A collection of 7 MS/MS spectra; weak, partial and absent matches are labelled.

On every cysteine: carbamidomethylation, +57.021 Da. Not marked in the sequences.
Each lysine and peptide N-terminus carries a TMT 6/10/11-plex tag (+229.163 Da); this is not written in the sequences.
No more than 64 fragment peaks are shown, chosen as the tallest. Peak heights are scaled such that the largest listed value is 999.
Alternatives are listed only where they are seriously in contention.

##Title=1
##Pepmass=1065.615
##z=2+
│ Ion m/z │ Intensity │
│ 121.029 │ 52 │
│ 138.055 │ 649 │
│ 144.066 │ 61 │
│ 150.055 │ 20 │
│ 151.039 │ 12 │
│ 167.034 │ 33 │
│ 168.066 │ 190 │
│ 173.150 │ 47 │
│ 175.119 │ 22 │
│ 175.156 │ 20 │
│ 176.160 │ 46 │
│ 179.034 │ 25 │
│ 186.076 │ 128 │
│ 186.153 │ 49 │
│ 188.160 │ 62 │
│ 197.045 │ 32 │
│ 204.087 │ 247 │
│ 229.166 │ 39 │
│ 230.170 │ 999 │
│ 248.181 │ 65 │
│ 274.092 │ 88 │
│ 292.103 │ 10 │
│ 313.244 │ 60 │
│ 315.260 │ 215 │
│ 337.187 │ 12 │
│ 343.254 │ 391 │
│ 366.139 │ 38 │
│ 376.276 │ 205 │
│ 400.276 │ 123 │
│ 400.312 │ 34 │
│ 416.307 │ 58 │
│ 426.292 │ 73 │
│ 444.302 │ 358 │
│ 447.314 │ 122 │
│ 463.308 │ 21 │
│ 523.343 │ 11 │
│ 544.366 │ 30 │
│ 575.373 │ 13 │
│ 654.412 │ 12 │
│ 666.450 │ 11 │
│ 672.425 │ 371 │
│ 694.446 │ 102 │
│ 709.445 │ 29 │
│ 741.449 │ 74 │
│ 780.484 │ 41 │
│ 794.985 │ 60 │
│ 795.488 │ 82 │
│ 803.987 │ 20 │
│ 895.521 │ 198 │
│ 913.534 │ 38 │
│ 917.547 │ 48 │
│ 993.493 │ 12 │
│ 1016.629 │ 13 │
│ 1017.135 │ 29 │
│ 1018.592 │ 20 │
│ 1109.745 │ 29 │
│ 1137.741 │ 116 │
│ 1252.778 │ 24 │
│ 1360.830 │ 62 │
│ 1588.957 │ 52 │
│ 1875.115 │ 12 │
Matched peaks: 376.28 -> y1 | 447.31 -> y2 | 575.37 -> y3 | 672.43 -> y4 | 993.49 -> y7 | 343.25 -> b1 | 444.30 -> b2 | 709.45 -> b5 | 780.48 -> b6 | 1137.74 -> b7 | 654.41 -> y4-H2O | 741.45 -> y5-H3PO4 | 895.52 -> y7-H3PO4 | 1252.78 -> y8-H3PO4 | 1588.96 -> y12-H3PO4 | 794.99 -> y12-H3PO4++ | 426.29 -> b2-H2O | 523.34 -> b3-H2O | 1360.83 -> b10-H3PO4 | 315.26 -> a1 | 416.31 -> a2 | 1109.75 -> a7 | 1016.63 -> precursor-H3PO4++ | 337.19 -> int(PPAA) | 694.45 -> int(PPAAK) | 230.17 -> intact tag | 795.49 -> y12-H3PO4++ iso1 | 1017.14 -> precursor-H3PO4++ iso1
Interpretation: ITPPAAKPGS(ph)PQAK
Conf.: very strong
Molecular formula: C85[13C]12H164N20[15N]3O27P
Protein: Nuclear pore complex protein Nup214 (NUP214, P35658)
Residues: 669-682
Neutral mass: 2129.215 Da

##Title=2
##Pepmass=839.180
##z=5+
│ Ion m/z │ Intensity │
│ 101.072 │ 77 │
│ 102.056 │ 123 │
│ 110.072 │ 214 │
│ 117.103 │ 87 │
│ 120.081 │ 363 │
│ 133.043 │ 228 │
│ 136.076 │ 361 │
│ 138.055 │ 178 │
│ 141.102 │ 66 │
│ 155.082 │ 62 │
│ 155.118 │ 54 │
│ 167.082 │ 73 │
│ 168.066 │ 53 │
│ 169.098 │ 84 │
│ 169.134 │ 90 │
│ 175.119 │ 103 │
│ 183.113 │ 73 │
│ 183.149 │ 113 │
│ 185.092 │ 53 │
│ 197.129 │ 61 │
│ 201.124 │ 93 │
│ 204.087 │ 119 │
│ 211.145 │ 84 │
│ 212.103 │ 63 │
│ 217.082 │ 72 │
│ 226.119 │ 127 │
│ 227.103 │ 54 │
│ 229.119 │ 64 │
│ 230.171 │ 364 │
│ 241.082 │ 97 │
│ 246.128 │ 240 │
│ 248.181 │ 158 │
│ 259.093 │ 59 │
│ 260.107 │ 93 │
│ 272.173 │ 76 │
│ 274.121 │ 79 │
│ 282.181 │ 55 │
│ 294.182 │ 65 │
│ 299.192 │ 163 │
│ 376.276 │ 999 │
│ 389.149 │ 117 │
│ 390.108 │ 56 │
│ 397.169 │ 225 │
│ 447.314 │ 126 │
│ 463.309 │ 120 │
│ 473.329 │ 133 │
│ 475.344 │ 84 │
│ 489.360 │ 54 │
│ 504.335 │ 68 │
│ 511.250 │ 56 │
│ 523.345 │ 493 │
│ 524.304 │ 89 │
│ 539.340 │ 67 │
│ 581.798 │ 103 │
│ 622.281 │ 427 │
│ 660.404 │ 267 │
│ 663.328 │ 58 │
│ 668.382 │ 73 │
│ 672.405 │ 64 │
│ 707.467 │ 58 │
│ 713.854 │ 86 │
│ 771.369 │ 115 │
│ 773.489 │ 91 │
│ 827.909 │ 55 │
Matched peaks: nothing assigned
Interpretation: no reliable match
Neutral mass: 4190.864 Da

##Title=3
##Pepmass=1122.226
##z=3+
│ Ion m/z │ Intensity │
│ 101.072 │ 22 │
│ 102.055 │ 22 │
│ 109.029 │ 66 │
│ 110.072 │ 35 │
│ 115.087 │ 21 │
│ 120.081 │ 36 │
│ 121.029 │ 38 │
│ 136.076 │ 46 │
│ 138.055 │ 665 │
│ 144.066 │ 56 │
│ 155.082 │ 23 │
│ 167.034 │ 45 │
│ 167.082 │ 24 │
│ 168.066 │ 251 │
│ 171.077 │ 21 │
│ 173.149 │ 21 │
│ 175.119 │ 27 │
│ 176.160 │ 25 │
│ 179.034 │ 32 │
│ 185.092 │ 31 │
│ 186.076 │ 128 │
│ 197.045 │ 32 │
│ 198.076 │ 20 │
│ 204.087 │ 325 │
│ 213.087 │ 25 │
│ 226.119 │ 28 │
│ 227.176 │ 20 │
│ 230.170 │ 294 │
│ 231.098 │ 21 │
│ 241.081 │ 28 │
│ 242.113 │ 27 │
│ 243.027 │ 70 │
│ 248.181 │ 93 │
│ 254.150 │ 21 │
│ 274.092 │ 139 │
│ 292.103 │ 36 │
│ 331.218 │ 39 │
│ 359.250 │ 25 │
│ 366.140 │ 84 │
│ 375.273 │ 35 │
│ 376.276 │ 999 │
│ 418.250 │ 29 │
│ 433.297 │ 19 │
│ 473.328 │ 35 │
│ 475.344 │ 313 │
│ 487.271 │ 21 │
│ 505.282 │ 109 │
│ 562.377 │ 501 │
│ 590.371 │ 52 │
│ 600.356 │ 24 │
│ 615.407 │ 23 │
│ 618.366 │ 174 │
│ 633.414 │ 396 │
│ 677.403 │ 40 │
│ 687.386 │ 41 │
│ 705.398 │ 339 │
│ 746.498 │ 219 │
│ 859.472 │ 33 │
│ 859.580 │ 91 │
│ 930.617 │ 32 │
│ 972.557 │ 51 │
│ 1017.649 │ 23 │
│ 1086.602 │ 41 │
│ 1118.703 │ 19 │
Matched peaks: nothing assigned
Interpretation: no reliable match
Neutral mass: 3363.656 Da

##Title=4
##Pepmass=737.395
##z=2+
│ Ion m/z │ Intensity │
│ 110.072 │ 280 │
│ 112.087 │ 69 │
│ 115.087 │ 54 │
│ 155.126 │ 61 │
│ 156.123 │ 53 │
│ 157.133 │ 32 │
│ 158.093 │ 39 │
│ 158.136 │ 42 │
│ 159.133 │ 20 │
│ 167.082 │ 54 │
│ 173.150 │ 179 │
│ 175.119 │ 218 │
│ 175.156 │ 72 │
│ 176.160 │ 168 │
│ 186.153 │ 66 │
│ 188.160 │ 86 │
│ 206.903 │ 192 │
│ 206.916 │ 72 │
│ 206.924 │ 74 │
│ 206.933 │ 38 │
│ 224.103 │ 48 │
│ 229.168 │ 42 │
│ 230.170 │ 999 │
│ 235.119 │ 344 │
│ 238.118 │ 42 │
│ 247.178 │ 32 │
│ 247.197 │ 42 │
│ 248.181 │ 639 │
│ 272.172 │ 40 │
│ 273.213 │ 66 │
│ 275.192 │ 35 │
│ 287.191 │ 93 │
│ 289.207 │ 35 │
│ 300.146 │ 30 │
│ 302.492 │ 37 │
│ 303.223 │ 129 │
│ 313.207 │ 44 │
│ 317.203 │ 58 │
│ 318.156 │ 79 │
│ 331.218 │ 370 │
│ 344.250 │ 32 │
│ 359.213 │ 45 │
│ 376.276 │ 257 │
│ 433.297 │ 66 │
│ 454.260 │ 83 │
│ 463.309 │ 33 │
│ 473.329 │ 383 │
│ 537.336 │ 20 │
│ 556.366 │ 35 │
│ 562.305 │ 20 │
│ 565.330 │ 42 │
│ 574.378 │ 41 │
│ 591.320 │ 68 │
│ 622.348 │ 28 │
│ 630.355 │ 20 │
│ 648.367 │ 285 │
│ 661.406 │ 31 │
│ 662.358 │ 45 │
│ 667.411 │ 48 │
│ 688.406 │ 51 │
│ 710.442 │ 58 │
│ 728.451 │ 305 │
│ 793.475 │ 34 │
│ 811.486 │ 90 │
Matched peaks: 376.28 -> y1 | 473.33 -> y2 | 574.38 -> y3 | 728.45 -> y5 | 331.22 -> b1 | 565.33 -> b3 | 556.37 -> y3-H2O | 710.44 -> y5-H2O | 811.49 -> y6-H3PO4 | 648.37 -> b4-H3PO4 | 303.22 -> a1 | 537.34 -> a3 | 688.41 -> precursor-H3PO4++ | 110.07 -> immonium H | 230.17 -> intact tag
Interpretation: TPHT(ph)PGTPK
Conf.: very strong
Molecular formula: C57[13C]8H107N14[15N]2O20P
Protein: Microtubule-associated protein 2 (MAP2, P11137)
Residues: 1625-1633
Neutral mass: 1472.775 Da

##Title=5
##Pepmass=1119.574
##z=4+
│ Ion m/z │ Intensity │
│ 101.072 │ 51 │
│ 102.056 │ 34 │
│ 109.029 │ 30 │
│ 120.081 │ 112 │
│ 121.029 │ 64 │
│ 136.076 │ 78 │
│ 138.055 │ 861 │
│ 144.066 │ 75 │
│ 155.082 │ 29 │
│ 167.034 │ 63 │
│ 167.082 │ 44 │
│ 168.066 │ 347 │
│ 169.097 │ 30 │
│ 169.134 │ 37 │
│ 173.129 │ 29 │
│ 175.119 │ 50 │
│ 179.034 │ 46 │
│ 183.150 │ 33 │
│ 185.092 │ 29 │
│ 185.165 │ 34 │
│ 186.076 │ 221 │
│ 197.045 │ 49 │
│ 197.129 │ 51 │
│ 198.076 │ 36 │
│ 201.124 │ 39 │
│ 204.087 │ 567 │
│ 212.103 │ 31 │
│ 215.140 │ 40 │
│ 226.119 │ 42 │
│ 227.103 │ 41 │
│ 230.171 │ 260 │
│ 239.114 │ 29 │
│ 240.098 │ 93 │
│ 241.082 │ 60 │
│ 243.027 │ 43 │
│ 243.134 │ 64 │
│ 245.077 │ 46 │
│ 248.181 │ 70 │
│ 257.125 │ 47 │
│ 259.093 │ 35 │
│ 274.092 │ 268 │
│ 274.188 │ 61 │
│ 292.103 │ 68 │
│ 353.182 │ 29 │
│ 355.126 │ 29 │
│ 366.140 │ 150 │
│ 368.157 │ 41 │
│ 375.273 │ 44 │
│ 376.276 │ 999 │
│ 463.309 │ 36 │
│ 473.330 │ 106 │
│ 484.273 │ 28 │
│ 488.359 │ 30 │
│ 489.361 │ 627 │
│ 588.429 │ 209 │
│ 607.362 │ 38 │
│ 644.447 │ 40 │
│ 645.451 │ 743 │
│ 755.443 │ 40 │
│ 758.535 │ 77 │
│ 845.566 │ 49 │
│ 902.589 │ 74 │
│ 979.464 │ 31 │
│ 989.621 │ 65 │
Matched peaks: nothing assigned
Interpretation: no peptide assigned
Neutral mass: 4474.267 Da

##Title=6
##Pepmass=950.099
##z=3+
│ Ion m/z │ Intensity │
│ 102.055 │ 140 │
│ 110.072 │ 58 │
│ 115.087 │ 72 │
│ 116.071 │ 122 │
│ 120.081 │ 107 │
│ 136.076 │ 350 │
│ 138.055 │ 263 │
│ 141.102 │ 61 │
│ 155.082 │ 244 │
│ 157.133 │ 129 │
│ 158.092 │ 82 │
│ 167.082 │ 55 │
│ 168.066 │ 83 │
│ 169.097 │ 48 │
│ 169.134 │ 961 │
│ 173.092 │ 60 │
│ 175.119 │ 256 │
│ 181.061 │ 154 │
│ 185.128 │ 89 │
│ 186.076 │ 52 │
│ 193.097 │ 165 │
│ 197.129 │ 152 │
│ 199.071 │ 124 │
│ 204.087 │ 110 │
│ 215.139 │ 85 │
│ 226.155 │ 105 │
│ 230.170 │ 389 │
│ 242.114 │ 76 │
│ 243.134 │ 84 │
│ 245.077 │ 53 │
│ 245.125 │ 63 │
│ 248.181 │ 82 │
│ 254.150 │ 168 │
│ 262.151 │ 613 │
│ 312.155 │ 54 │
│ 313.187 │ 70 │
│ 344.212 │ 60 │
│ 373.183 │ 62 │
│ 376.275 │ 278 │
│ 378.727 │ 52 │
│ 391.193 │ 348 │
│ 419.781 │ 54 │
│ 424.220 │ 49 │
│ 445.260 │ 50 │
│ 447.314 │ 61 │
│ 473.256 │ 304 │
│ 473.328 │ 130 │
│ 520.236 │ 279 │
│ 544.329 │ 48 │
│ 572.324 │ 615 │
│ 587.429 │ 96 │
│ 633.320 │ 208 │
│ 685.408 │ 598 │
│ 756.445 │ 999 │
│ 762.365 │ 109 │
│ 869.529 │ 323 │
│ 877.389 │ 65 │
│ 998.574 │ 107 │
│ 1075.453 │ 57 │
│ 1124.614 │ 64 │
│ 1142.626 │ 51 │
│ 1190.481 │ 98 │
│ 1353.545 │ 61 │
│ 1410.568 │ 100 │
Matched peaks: nothing assigned
Interpretation: no peptide assigned
Neutral mass: 2847.275 Da

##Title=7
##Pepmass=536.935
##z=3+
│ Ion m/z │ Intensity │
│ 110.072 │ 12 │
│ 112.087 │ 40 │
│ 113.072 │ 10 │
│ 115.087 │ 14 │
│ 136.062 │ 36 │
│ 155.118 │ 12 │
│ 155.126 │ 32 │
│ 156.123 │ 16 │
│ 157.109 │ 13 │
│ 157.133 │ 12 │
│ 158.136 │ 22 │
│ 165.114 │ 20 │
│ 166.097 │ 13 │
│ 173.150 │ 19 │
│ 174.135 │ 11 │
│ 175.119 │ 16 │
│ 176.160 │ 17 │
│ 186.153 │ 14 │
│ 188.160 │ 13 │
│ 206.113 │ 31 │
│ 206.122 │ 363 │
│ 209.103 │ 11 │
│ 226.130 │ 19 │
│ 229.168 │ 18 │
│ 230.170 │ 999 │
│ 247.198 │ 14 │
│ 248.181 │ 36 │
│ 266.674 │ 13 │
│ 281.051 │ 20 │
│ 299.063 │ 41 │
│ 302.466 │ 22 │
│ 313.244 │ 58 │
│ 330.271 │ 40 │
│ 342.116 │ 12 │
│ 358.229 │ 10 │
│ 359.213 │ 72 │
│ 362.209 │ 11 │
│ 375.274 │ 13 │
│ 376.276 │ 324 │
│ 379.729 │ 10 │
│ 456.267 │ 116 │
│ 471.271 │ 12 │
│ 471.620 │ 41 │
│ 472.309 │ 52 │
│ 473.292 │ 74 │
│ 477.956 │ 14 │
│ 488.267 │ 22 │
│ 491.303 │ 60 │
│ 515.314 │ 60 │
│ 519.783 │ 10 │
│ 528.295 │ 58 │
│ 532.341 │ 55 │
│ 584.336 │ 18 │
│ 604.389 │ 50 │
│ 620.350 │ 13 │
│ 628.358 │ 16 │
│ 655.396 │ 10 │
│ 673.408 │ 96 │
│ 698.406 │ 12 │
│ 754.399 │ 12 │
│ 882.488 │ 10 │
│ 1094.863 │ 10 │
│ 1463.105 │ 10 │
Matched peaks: 376.28 -> y1 | 491.30 -> y2 | 604.39 -> y3 | 359.21 -> b1 | 515.31 -> b2 | 473.29 -> y2-H2O | 673.41 -> y4-H3PO4 | 584.34 -> b3-H3PO4 | 112.09 -> immonium R-NH3 | 230.17 -> intact tag
Interpretation: ERS(ph)RS(ph)IDK
Conf.: very strong
Molecular formula: C55[13C]8H113N17[15N]2O25P2
Protein: Arginine/serine-rich protein PNISR (PNISR, Q8TF01)
Residues: 668-675
Neutral mass: 1607.783 Da

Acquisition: The sample was obtained from Homo sapiens. The study examines how estrogen signaling in breast cancer cells acts upstream and downstream of mTORC1 by comparing phosphoproteomes of cells treated with estrogen alone or with estrogen plus the mTOR inhibitor rapamycin. The samples were TMT-labelled and pooled, and each run holds all conditions mixed. Source instrument: Q Exactive.